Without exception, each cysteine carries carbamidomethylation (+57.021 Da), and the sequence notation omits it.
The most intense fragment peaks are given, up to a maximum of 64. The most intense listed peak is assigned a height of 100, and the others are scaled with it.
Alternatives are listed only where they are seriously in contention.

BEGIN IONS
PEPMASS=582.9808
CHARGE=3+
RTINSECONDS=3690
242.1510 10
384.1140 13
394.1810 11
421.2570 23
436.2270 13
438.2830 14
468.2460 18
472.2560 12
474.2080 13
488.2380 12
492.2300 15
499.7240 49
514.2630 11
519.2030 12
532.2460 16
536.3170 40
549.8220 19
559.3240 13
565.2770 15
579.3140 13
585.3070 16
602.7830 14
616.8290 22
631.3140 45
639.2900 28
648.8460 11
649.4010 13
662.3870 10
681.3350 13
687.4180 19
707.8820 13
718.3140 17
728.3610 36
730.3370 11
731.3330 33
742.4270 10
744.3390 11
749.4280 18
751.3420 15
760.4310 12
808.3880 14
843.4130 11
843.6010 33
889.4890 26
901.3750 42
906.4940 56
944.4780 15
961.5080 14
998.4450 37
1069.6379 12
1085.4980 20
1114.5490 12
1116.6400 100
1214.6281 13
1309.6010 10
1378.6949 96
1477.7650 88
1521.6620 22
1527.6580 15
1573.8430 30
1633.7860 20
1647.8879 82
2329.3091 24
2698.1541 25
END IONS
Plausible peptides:
1) VGIVM[Oxidation]DPIEQINFKK [99%]
Mods: oxidation on M5; Error: -10.3 ppm; Share of listed intensity explained: 44%; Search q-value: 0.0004; Measured neutral mass: 1745.921 Da; Stretches of unproven order: G2-I3, M5-D6, E9-Q10, N12-K15
Identified fragments: 242.1510 is int QI, 468.2460 is int PIEQ, 536.3170 is y4, 549.8220 is y9-H2O(2+), 631.3140 is b6, 649.4010 is y5, 681.3350 is y11-NH3(2+), 728.3610 is b7, 760.4310 is y6-NH3, 906.4940 is y7, 1116.6400 is y9, 1214.6281 is y10-NH3, 1378.6949 is y11, 1477.7650 is y12, 1573.8430 is y13-NH3, 1647.8879 is y14

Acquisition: Enzyme: trypsin. Recorded on timsTOF Pro.